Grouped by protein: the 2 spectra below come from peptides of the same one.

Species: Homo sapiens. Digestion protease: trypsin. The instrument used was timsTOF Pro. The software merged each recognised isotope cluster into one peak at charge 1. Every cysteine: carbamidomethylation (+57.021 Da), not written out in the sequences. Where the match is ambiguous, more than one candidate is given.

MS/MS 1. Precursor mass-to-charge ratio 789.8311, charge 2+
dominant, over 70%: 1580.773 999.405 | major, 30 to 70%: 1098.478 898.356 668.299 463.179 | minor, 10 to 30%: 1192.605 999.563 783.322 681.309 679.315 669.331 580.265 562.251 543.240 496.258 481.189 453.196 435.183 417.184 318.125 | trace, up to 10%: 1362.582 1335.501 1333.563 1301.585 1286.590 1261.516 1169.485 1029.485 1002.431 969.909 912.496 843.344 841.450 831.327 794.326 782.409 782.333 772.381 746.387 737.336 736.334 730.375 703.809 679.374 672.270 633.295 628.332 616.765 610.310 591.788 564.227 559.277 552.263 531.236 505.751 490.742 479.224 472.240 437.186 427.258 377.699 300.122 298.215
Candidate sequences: {"TDTYVTDN[+0.9840]GDGTYR": "confident"}
What each peak is: 300.122 (b3-H2O), 318.125 (b3), 453.196 (a4), 463.179 (b4-H2O), 479.224 (y4-NH3), 481.189 (b4), 496.258 (y4), 552.263 (a5), 562.251 (b5-H2O), 580.265 (b5), 668.299 (y6), 681.309 (b6), 783.322 (y7), 898.356 (y8), 999.405 (y9), 1098.478 (y10), 1261.516 (y11), 1362.582 (y12)

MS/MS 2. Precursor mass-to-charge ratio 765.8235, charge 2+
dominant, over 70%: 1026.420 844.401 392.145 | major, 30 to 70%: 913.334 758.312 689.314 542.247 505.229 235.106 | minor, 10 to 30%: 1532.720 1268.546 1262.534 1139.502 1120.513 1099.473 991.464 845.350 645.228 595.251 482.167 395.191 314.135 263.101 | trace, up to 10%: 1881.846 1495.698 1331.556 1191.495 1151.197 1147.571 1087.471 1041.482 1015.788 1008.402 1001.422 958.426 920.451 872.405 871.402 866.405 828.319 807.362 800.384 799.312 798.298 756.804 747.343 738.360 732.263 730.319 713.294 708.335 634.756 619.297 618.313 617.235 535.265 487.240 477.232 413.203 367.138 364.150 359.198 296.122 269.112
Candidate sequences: {"DFEIIDNHDYSY": "confident"}
What each peak is: 235.106 (a2), 263.101 (b2), 269.112 (y2), 364.150 (a3), 367.138 (internal DNH), 392.145 (b3), 477.232 (a4), 482.167 (internal DNHD), 505.229 (b4), 618.313 (b5), 798.298 (y6), 913.334 (y7), 1008.402 (y8-H2O), 1026.420 (y8), 1099.473 (b9), 1139.502 (y9), 1262.534 (b10), 1268.546 (y10), 1331.556 (b11-H2O)

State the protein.
Filamin-C (FLNC, Q14315).